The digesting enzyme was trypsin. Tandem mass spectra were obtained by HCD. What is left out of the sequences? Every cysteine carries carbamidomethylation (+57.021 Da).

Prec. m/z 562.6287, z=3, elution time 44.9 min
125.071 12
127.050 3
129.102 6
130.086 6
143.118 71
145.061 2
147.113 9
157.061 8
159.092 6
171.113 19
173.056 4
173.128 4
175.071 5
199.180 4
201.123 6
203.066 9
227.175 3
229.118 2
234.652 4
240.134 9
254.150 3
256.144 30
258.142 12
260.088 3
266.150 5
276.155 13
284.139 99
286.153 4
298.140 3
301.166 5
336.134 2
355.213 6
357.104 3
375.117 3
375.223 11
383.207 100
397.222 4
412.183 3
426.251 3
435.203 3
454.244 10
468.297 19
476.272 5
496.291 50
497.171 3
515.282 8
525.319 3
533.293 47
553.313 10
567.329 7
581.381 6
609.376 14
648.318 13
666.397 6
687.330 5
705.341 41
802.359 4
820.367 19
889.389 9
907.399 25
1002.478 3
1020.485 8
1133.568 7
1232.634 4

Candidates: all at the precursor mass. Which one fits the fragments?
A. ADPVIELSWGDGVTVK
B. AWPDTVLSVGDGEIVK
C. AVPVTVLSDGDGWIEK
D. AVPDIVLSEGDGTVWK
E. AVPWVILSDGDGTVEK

The answer is E.

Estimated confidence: near certain
Assignments: y1-H2O at 129.102 | y1-NH3 at 130.086 | a2 at 143.118 | internal DG-CO at 145.061 | y1 at 147.113 | immonium W at 159.092 | b2 at 171.113 | internal DG at 173.056 | internal LS-CO at 173.128 | internal SD-CO at 175.071 | internal IL-CO at 199.180 | internal LS at 201.123 | internal SD at 203.066 | internal IL at 227.175 | internal VE at 229.118 | internal PW-CO at 256.144 | y2-H2O at 258.142 | internal SDG at 260.088 | y2 at 276.155 | internal PW at 284.139 | internal WV at 286.153 | internal SDGD at 375.117 | y3 at 375.223 | internal VPW at 383.207 | a4 at 426.251 | b4 at 454.244 | y4 at 476.272 | internal PWVI at 496.291 | y5-H2O at 515.282 | a5 at 525.319 | y5 at 533.293 | b5 at 553.313 | internal PWVIL at 609.376 | y6 at 648.318 | b6 at 666.397 | y7-H2O at 687.330 | y7 at 705.341 | y8-H2O at 802.359 | y8 at 820.367 | y9-H2O at 889.389 | y9 at 907.399 | y10-H2O at 1002.478 | y10 at 1020.485 | y11 at 1133.568 | y12 at 1232.634